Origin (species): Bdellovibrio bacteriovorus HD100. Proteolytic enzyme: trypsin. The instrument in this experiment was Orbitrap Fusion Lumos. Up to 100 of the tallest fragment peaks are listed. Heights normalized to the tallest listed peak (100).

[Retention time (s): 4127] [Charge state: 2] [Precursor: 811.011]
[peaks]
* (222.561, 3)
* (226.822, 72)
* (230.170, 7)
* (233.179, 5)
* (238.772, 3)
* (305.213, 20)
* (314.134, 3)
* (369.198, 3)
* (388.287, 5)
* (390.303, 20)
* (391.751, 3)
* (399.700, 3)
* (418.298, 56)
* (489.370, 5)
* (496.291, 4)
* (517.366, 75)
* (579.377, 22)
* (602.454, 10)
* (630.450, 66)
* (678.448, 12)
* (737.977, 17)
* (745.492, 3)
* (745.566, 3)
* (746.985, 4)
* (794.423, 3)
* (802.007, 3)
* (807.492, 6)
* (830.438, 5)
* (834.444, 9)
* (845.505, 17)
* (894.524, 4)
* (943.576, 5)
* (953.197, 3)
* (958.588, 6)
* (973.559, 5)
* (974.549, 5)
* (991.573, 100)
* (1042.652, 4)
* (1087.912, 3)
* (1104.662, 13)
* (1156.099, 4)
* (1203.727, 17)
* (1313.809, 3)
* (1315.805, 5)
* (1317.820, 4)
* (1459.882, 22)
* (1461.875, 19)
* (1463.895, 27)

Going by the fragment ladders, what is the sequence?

Given a precursor m/z of 811.011 and a charge of 2+, the neutral mass equals 1620.007 Da.

y ladder (C-terminus first), start = water + proton (19.018):
y2 579.377: +560.359 = a gap that fits K(+304.21) + Q (order open)
y3 678.448: +99.071 = V
y4 807.492: +129.044 = E
y5 894.524: +87.032 = S
y6 991.573: +97.049 = P
y7 1104.662: +113.089 = L/I
y8 1203.727: +99.065 = V
From the last y ion to the whole peptide (MH+): 417.29 = L/I with the terminal +304.21

b ions read from the N-terminal end; the starting point is a proton (1.007):
b1 418.298: +417.291 = L/I with the terminal +304.21
b2 517.366: +99.068 = V
b3 630.450: +113.084 = L/I
b? 943.576: +313.126 = a stretch of undetermined residues
b? 1042.652: +99.076 = V
Mass difference, last b ion to MH+ minus H2O: 560.35 = a gap that fits K(+304.21) + Q (order open)

What the steps support is (tmtpro)-LVLPSEV<560.359>; they leave the rest open. I and L are not distinguished.

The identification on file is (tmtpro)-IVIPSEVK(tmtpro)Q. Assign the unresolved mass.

- K(tmtpro)Q: calculated 560.361, observed 560.359
Whole peptide: calculated 1620.011 Da, measured 1620.007.

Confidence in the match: 99%
Peak identities: y6+ = 991.573; b2+ = 517.366; b3+ = 630.450; b1+ = 418.298; y2+ = 579.377; intact tag = 305.213; a1+ = 390.303; b8++ = 737.977; y8+ = 1203.727; int. PSEVK(tmtpro) = 845.505; y7+ = 1104.662; y3+ = 678.448; a3+ = 602.454; y4+ = 807.492; b6+ = 943.576; a2+ = 489.370; y6-H2O+ = 973.559; y6-NH3+ = 974.549; y6++ = 496.291; y5+ = 894.524; b7+ = 1042.652; precursor-H2O++ = 802.007; int. PSE = 314.134